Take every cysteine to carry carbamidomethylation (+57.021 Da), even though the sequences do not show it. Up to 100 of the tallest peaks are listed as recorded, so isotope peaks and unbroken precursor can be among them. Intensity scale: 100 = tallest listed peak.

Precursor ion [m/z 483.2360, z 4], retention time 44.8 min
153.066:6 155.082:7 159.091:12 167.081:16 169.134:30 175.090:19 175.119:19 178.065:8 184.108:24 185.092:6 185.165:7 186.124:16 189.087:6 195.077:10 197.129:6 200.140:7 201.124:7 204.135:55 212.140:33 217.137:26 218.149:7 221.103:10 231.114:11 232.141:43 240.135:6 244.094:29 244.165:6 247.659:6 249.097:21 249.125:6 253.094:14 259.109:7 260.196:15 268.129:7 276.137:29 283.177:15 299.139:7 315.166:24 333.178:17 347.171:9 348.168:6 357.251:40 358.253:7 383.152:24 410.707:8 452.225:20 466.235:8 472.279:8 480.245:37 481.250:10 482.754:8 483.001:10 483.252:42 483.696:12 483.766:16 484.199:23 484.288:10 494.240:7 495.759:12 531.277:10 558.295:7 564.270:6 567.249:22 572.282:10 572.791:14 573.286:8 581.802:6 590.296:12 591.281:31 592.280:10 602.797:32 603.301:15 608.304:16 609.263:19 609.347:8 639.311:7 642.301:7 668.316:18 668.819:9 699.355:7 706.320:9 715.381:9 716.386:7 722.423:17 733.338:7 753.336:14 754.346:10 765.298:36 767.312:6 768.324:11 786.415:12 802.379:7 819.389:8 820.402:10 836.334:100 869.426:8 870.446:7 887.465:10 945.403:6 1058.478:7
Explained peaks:
  204.14 y2 +GK
  333.18 y3 +E
  480.25 y4 +F
  608.30 y5 +Q
  276.14 b2 +M(ox)K
  495.76 b9++
  531.28 b10++ +A
  581.80 b11++ +T
  186.12 y2-H2O
  315.17 y3-H2O
  590.30 y5-H2O
  591.28 y5-NH3
  819.39 y15-NH3++
  212.14 b2-CH4SO
  259.11 b2-NH3
  572.79 b11-H2O++
  283.18 int. KPG
  481.25 y4 isotope
  592.28 y5-NH3 isotope
Potential peptides:
1. M(ox)KPGKPSTFATCQFEGK (prob. 0.99)
Modified residues: oxidation on M1
Formula: C84H132N22O26S2
Monoisotopic mass: 1928.9125 Da
Precursor error: +1.3 ppm
Share of listed intensity explained: 24%
Neutral mass: 1928.915 Da
Residues whose order the peaks leave open: M1-K2, P3-F9, G16-K17
Apparently also in the isolation window: DQLHDPLK/2 at m/z 483.26, with b2 244.09, y2 260.20, y3 357.25, y4 472.28, b4 494.24, b5 609.26, b6 706.32, y6 722.42

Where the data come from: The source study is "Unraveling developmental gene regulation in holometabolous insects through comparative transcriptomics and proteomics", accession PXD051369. In terms of species, the sample is from Bombyx mori. The sample: material: whole animal; time: egg, freshly laid (white); stage: egg. The proteins were cleaved with trypsin. Fragmentation by HCD; spectra measured on Orbitrap Exploris 480.